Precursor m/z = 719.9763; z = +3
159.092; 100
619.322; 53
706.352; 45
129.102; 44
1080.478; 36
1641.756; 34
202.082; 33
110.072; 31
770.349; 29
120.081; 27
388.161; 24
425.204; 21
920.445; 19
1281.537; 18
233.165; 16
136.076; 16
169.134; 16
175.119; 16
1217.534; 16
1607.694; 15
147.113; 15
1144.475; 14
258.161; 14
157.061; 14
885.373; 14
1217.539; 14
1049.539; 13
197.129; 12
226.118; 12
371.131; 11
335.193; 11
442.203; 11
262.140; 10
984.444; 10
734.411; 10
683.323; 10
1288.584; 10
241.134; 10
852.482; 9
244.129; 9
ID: SNWVM(+15.99)TAAHC(+57.02)VDSPM(+15.99)TYR
ID confidence: 99%
Next best: none
Cleavages seen: 9 of 17 | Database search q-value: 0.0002 | Species: Mus musculus | Order not fixed by the main ion series: S1-N2, V4-A8, P14-Y17
Fragment annotation: 175.119 y1, 683.323 y5, 770.349 y6, 885.373 y7, 984.444 y8, 1144.475 y9, 1281.537 y10, 202.082 b2, 388.161 b3, 619.322 y5-CH4SO, 706.352 y6-CH4SO, 920.445 y8-CH4SO, 1080.478 y9-CH4SO, 1217.534 y10-CH4SO, 1607.694 y14-CH4SO, 371.131 b3-NH3, 226.118 internal TAA-H2O, 244.129 internal TAA, 110.072 H immonium, 136.076 Y immonium, 159.092 W immonium

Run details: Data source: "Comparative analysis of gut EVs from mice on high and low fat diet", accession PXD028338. Taxon: Mus musculus. Sample conditions: material: small intestine-derived extracellular vesicles; treatment: high-fat diet; extract: ultracentrifugation and sucrose cushion EV pellet. Cleaved with trypsin. Instrument: Q Exactive HF.